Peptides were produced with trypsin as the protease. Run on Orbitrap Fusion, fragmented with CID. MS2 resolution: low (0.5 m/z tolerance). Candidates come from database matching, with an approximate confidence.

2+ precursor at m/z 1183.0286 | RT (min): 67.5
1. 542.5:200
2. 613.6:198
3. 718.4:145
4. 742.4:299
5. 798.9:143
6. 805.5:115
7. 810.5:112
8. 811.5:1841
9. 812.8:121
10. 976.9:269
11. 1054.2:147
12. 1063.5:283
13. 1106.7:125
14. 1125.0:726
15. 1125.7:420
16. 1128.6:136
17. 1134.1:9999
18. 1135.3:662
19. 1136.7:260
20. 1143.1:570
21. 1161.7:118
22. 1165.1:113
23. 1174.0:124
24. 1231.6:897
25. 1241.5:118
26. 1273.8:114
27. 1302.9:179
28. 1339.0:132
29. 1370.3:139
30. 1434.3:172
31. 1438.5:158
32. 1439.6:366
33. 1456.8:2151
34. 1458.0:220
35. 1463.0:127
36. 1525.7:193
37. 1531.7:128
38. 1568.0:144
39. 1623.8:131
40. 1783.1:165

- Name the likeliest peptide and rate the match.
  (+229.16)-LAAGAES(+79.97)PQPASGNSPSEDDR - 99%

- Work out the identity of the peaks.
  y7 805.5, y10 1063.5, y14 1456.8, b4 542.5, b6 742.4, y14-NH3 1439.6, y15-H3PO4 1525.7, b7-H3PO4 811.5, b14-H3PO4 1463.0, y12 or b10 1231.6, prec-H3PO4^2+ 1134.1

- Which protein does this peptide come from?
  Protein kinase C epsilon type (Prkce, P16054), residues 323 to 343.

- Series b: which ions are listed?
  b4 and b6.

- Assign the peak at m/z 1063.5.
  That's y10 at m/z 1063.5, in other words the last 10 residues (SGNSPSEDDR), charge 1+.

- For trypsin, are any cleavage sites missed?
  Count: 0.